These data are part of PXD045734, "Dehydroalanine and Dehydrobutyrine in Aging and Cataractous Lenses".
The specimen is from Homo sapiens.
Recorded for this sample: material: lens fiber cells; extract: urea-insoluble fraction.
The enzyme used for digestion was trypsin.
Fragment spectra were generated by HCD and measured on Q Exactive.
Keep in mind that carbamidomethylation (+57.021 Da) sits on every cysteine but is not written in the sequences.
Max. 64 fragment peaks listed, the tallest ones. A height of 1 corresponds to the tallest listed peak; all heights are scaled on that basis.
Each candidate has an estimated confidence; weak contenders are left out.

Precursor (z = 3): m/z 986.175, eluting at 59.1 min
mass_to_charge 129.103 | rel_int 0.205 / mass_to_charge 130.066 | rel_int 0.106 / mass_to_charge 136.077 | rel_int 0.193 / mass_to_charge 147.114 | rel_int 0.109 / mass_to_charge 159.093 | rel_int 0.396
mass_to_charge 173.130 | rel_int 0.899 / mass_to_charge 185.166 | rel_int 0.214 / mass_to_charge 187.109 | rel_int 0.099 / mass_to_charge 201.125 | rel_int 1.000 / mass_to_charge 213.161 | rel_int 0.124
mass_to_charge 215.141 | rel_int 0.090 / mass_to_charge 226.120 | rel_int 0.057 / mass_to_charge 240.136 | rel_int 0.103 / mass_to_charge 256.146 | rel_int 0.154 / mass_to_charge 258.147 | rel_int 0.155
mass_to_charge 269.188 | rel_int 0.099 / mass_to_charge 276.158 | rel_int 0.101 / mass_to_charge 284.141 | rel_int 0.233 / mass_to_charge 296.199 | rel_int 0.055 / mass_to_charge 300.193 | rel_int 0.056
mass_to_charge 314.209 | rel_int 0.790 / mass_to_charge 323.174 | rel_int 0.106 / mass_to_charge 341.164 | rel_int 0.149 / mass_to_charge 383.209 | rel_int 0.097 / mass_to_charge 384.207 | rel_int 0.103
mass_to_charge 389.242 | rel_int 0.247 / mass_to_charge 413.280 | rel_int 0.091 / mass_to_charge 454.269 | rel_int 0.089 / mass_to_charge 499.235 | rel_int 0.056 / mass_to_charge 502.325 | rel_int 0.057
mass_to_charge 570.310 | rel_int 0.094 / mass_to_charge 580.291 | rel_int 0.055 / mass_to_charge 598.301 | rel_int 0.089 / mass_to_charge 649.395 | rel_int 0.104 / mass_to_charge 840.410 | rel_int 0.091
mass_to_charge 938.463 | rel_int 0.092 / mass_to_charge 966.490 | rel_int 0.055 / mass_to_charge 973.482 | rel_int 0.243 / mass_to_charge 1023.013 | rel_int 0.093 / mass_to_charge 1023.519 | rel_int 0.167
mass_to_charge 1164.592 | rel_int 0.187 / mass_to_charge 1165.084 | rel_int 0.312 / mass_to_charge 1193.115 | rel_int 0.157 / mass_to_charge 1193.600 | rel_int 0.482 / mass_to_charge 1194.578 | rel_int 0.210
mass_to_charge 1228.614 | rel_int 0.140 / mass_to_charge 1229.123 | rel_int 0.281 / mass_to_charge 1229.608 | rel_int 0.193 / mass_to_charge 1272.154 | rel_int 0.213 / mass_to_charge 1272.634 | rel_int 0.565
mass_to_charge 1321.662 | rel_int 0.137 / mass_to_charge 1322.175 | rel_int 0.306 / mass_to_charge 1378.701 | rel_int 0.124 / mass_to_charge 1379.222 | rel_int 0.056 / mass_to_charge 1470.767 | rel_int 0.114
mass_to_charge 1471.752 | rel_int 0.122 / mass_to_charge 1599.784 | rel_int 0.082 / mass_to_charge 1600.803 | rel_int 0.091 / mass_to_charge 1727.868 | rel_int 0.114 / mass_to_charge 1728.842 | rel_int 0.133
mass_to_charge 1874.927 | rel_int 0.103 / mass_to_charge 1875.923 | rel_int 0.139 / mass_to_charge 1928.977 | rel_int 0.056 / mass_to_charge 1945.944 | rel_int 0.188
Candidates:
1. SIIVSAGPWVAFEQSN(deam)FRGEMFILEK (confidence 50%)
2. SIIVSAGPWVAFEQ(deam)SNFRGEMFILEK (confidence 40%)
The site of the modification is ambiguous.
Source protein: Beta-crystallin B1 (CRYBB1, P53674); Taxon: Homo sapiens
Fragment annotation, taking the likeliest candidate: 147.114 = y1; 276.158 = y2; 389.242 = y3; 502.325 = y4; 649.395 = y5; 966.490 = y8; 1471.752 = y12; 1599.784 = y13; 1728.842 = y14; 1875.923 = y15; 938.463 = y15^2+; 1023.519 = y17^2+; 1165.084 = y19^2+; 1193.600 = y20^2+; 1229.123 = y21^2+; 1272.634 = y22^2+; 1322.175 = y23^2+; 1378.701 = y24^2+; 201.125 = b2; 314.209 = b3; 413.280 = b4; 129.103 = y1-H2O; 258.147 = y2-H2O; 130.066 = y2-NH3^2+; 296.199 = b3-H2O; 173.130 = a2; 185.166 = IV-CO internal; 187.109 = VS internal; 213.161 = IV internal; 226.120 = AGP internal; 256.146 = PW-CO internal; 284.141 = PW internal; 300.193 = IVS internal; 341.164 = GPW internal; 383.209 = PWV internal; 159.093 = Imm-W